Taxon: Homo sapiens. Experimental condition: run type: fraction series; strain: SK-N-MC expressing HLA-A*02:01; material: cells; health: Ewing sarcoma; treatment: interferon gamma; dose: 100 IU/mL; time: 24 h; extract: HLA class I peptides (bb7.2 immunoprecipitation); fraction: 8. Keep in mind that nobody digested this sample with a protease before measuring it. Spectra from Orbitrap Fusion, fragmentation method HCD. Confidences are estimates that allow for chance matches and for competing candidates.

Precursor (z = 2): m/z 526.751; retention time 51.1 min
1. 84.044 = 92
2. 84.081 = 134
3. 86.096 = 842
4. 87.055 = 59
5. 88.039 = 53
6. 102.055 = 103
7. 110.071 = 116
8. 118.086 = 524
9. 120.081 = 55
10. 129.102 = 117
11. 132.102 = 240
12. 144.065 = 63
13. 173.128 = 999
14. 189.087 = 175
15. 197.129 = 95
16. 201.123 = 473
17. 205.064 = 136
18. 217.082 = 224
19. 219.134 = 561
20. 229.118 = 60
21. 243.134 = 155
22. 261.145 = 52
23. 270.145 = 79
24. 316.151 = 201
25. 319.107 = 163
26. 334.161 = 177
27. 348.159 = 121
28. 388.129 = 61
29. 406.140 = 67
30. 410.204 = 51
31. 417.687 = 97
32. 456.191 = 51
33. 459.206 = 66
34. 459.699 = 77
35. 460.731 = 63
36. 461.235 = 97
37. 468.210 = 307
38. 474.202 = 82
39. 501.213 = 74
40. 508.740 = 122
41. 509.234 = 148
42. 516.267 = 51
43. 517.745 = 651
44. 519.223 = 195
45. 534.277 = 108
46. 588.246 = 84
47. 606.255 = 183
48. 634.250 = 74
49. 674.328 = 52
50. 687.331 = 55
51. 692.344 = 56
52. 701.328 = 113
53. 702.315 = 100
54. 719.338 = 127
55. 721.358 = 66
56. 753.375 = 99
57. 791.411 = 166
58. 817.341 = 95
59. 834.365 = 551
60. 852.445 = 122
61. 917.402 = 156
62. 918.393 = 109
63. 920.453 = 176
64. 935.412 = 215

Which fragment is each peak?
y1 at 118.086, y2 at 219.134, y3 at 334.161, y5 at 534.277, b2 at 201.123, b3 at 348.159, b5 at 519.223, b6 at 606.255, b7 at 719.338, b8 at 834.365, b9 at 935.412, y3-H2O at 316.151, y5-H2O at 516.267, y7-H2O at 687.331, b5-H2O at 501.213, b6-H2O at 588.246, b7-H2O at 701.328, b7-NH3 at 702.315, b8-NH3 at 817.341, b9-H2O at 917.402, b9-NH3 at 918.393, a2 at 173.128, parent-H2O(2+) at 517.745, int(DT-CO) at 189.087, int(M(ox)G) at 205.064, int(DT) at 217.082, int(ID) at 229.118, int(M(ox)GN) at 319.107, int(M(ox)GNS) at 406.140, imm(L/I) at 86.096, imm(N) at 87.055, imm(D) at 88.039

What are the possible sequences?
SIM(ox)GNSIDTV (prob. 99%)

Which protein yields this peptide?
Centrosomal protein of 97 kDa (CEP97, Q8IW35), residues 731 to 740.